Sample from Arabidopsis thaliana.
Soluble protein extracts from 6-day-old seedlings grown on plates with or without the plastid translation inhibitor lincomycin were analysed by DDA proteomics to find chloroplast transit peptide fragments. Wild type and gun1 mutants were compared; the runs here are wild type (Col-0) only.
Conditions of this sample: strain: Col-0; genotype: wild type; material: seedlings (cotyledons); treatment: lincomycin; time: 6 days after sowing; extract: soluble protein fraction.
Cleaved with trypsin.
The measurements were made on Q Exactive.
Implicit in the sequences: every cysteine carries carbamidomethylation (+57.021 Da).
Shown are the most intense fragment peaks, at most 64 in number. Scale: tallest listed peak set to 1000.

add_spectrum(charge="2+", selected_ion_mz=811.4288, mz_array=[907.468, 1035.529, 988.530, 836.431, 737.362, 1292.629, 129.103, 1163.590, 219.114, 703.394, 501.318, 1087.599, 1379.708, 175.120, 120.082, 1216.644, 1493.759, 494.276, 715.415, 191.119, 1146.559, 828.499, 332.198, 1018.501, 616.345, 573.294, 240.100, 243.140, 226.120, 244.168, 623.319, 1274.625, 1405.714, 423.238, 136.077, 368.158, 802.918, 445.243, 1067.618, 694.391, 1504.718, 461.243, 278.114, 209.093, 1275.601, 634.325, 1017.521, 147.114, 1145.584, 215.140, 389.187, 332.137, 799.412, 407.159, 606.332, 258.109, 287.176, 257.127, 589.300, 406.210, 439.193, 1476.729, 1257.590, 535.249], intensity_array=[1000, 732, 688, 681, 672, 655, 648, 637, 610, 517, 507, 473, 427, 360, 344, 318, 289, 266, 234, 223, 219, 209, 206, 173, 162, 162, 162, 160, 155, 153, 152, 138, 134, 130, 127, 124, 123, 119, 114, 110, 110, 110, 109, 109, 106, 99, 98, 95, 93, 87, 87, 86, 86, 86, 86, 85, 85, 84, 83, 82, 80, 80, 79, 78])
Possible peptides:
1. KNYEVCIVDNLVR (secure)
Molecular formula: C70H116N20O22S; Monoisotopic mass: 1620.8294 Da; Intensity explained: 30%; Bond coverage: 10 of 12; Observed mass: 1620.843 Da; Order taken from the database: N10-V12
Peak identities: 175.12 -> y1; 501.32 -> y4; 616.35 -> y5; 715.42 -> y6; 828.50 -> y7; 988.53 -> y8; 1087.60 -> y9; 1216.64 -> y10; 1379.71 -> y11; 1493.76 -> y12; 406.21 -> b3; 535.25 -> b4; 634.33 -> b5; 1476.73 -> y12-NH3; 226.12 -> b2-NH3; 389.19 -> b3-NH3; 606.33 -> a5; 802.92 -> precursor-NH3^2; 407.16 -> int NYE; 136.08 -> Y immonium